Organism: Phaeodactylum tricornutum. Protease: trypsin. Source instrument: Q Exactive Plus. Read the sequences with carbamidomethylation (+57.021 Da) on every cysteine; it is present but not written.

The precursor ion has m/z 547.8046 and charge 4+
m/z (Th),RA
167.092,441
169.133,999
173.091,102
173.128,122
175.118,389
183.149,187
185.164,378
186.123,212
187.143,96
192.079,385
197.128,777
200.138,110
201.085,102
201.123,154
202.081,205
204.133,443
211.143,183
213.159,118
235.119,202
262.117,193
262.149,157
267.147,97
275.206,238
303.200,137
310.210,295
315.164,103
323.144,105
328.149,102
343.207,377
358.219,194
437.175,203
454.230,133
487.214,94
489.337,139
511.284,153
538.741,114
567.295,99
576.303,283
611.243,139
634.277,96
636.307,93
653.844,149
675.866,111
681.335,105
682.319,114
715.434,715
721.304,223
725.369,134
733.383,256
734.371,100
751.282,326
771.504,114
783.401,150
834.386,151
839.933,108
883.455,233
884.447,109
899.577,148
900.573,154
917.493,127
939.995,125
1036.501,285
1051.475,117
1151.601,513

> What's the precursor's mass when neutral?
2187.189 Da, found by subtracting 1.00728 from the m/z and multiplying the difference by 4.

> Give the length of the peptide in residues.
20 residues.

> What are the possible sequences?
* IPVISNVDAKPHSDPETIKK | 0.99

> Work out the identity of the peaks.
183.149,a2
211.143,b2
275.206,y2
310.210,b3
315.164,int. ISN
328.149,int. PET
358.219,y6^2
437.175,int. PHSD
489.337,y4
511.284,int. PVISN
567.295,b16^3
576.303,y10^2
675.866,y12^2
715.434,y6
733.383,y13^2
839.933,y15^2
883.455,y16^2
917.493,y8
939.995,y17^2
1151.601,y10

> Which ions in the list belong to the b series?
b2, b3 and b16.